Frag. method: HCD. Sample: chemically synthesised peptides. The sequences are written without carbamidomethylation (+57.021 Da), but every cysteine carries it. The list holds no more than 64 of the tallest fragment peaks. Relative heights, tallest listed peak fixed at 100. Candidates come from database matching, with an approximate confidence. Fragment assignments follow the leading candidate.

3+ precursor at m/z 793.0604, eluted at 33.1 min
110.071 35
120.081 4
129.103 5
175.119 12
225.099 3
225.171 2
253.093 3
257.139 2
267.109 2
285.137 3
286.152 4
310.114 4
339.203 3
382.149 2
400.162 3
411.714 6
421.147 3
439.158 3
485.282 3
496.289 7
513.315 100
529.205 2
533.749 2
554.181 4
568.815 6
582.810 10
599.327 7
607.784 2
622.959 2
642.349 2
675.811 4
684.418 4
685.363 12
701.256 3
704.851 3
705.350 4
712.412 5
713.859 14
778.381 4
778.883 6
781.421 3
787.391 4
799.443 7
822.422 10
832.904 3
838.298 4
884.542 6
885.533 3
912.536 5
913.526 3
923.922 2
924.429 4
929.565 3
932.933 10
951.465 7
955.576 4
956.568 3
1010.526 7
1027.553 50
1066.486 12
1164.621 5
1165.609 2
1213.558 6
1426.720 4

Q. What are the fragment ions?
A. 175.12 -> y1 +R, 513.32 -> y4 +PLQ, 685.36 -> y6 +GD, 822.42 -> y7 +H, 411.71 -> y7++, 951.47 -> y8 +E, 1066.49 -> y9 +D, 533.75 -> y9++, 1213.56 -> y10 +F, 675.81 -> y11++ +H, 485.28 -> b4, 599.33 -> b5 +N, 712.41 -> b6 +L, 799.44 -> b7 +S, 1027.55 -> b9 +LD, 1164.62 -> b10 +H, 582.81 -> b10++, 1426.72 -> b12 +FD, 713.86 -> b12++, 778.38 -> b13++ +E, 932.93 -> b16++ +HGD, 286.15 -> y2-NH3, 496.29 -> y4-NH3, 1010.53 -> b9-NH3, 704.85 -> b12-H2O++, 705.35 -> b12-NH3++, 923.92 -> b16-H2O++, 684.42 -> a6, 787.39 -> parent-NH3+++, 225.10 -> internal DH-CO, 253.09 -> internal DH, 257.14 -> internal HF-CO, 267.11 -> internal EH, 285.14 -> internal HF, 310.11 -> internal HGD, 339.20 -> internal PLQ, 400.16 -> internal DHF, 439.16 -> internal DEHG, 529.21 -> internal HFDE, 110.07 -> H immonium, 120.08 -> F immonium, 778.88 -> b13++ isotope, 924.43 -> b16-H2O++ isotope

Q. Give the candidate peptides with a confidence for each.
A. RLSQNLSLDHFDEHGDPLQR
Confidence in the match: secure, 99%
Competing matches: none found

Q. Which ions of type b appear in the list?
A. b4, b5, b6, b7, b9, b10, b12, b13 and b16.

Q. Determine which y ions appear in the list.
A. y1, y4, y6, y7, y8, y9, y10 and y11.

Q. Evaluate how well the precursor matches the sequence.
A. Expected m/z 793.0596; deviation +1.0 ppm.

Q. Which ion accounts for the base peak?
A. Peak m/z 513.315 -> y4: the last 4 residues (PLQR), charge 1+.